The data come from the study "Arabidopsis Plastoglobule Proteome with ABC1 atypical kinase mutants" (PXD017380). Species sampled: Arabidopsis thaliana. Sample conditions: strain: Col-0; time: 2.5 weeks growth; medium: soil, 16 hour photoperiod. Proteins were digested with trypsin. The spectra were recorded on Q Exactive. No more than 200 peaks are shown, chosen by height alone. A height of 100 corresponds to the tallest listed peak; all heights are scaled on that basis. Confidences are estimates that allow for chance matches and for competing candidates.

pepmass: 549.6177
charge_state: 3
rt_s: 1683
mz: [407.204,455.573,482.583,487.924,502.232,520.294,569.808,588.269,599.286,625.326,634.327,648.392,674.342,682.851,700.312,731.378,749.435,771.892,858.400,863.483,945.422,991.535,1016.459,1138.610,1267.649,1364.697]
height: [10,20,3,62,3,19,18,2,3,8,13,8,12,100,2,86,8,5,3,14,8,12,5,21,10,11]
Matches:
1. NAPPEFQNTKLMTR | confident
Chemical formula: C71H115N21O22S; Calculated mass: 1645.8246 Da; Precursor mass error: +4.0 ppm; Intensity explained: 94%; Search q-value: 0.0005; Taxon: Arabidopsis thaliana; Neutral mass: 1645.831 Da; Order taken from the database: N1-A2, M12-R14
Annotation: {"407.204": "y3", "455.573": "y11(3+)", "487.924": "y12(3+)", "502.232": "int. PEFQ", "520.294": "y4", "569.808": "y9(2+)", "599.286": "int. PPEFQ", "625.326": "y10-H2O(2+)", "634.327": "y10(2+)", "648.392": "y5", "674.342": "y11-NH3(2+)", "682.851": "y11(2+)", "731.378": "y12(2+)", "749.435": "y6", "863.483": "y7", "991.535": "y8", "1138.610": "y9", "1267.649": "y10", "1364.697": "y11"}